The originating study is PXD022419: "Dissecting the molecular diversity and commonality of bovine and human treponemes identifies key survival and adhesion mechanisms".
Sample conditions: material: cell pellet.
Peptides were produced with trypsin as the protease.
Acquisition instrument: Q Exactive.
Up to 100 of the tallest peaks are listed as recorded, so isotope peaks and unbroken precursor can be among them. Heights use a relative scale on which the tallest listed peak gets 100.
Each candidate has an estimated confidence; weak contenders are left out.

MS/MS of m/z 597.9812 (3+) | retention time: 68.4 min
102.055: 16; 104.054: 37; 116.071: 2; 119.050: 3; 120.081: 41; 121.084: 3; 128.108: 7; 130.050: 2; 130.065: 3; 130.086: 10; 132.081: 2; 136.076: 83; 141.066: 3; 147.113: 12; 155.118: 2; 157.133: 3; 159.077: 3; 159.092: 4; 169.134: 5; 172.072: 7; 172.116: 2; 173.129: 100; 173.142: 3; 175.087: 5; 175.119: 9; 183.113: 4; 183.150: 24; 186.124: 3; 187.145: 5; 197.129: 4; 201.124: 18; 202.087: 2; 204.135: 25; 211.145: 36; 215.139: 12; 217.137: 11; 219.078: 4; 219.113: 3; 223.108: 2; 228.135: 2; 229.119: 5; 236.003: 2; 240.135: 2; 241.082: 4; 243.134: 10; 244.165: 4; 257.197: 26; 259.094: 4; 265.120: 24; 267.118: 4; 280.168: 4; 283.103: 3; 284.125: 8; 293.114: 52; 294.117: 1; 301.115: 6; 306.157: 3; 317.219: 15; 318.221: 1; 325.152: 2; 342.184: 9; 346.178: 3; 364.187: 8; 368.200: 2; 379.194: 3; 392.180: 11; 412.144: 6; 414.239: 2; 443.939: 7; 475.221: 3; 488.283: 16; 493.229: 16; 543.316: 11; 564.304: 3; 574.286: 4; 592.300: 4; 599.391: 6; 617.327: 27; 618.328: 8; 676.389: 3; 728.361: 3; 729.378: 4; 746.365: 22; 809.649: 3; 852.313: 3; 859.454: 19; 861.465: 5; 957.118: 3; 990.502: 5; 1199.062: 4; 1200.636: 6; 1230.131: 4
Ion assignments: y1 147.11; y2 204.14; y3 317.22; y5 488.28; y6 617.33; y7 746.37; y8 859.45; y9 990.50; y11 1200.64; b2 201.12; b3 364.19; b4 493.23; b5 592.30; y1-NH3 130.09; y2-H2O 186.12; y4-NH3 414.24; y7-H2O 728.36; b2-H2O 183.11; b3-H2O 346.18; b4-H2O 475.22; b5-H2O 574.29; a2 173.13; a5 564.30; internal-VP-CO 169.13; internal-GN 172.07; internal-PL-CO 183.15; internal-VP 197.13; internal-PL 211.15; internal-LE-CO 215.14; internal-NL 228.14; internal-EV 229.12; internal-EE-H2O 241.08; internal-LE 243.13; internal-EE 259.09; internal-YE-CO 265.12; internal-EGN-H2O 283.10; internal-YE 293.11; internal-EGN 301.12; internal-PLM 342.18; internal-YEV 392.18; imm. E 102.06; imm. M 104.05; imm. Y 136.08; internal-YE 13C 294.12; y3 13C 318.22; y6 13C 618.33
Peptide call: SIYEVPLMLEEGNLGK [99%]
Formula: C80H130N18O26S
Calculated mass: 1790.9124 Da
Explained intensity: 74%
Bonds covered: 12 of 15
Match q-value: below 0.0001
Source protein: CTP synthase (pyrG, A0AA87NRH1)
Residues: 246-261
Residues whose order the peaks leave open: S1-I2, P6-L7, G12-N13